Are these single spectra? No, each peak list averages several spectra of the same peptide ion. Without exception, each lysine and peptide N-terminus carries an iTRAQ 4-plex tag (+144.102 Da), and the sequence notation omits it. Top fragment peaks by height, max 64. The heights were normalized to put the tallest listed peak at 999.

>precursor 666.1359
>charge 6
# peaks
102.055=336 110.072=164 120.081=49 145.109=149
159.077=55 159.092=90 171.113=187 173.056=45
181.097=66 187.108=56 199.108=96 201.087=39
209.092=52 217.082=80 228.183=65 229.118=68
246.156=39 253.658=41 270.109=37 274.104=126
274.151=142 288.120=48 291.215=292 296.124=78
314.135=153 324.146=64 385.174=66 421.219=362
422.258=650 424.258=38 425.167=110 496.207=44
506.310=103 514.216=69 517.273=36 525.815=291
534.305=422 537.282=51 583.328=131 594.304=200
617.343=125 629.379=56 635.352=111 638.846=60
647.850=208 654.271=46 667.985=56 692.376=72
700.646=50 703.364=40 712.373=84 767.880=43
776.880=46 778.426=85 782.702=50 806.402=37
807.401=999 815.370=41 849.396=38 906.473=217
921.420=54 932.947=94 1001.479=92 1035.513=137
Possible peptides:
1. EFITGDVEPTDAESAWHS[+79.9663]ENEEEDKLAGDMK: good, 90%
2. EFITGDVEPTDAES[+79.9663]AWHSENEEEDKLAGDMK: speculative, 5%
Modified residues: phosphorylation on S18
Elemental formula: C159[13C]9H256N40[15N]3O65PS
Matched intensity: 90%
Protein: Nucleosome assembly protein 1-like 4 (Nap1l4, Q78ZA7)
Residues: 108-138
Species: Mus musculus
Residues whose order the peaks leave open: P9-W16, H17-E21, L26-A27
Annotated peaks under the best match: 291.215 y1, 422.258 y2, 537.282 y3, 594.304 y4, 778.426 y6, 525.815 y7^2, 583.328 y8^2, 647.850 y9^2, 712.373 y10^2, 700.646 y15^3, 274.151 b1, 421.219 b2, 534.305 b3, 635.352 b4, 692.376 b5, 807.401 b6, 906.473 b7, 1035.513 b8, 638.846 y9-18^2, 703.364 y10-18^2, 767.880 y11-18^2, 932.947 y14-98^2, 1001.479 y15-98^2, 617.343 b4-18, 246.156 a1, 506.310 a3, 159.077 internal TG, 171.113 internal PT-28, 173.056 internal GD, 181.097 internal PT-18, 199.108 internal PT, 201.087 internal AE, 217.082 internal TD, 229.118 internal VE, 270.109 internal TDA-18, 274.104 internal TGD, 288.120 internal TDA, 296.124 internal PTD-18, 314.135 internal PTD, 324.146 internal WH, 385.174 internal PTDA, 514.216 internal PTDAE, 517.273 internal EDK, 102.055 Imm-E, 110.072 Imm-H, 120.081 Imm-F, 159.092 Imm-W, 145.109 intact tag

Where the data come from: Source species: Mus musculus. Fragmentation | HCD.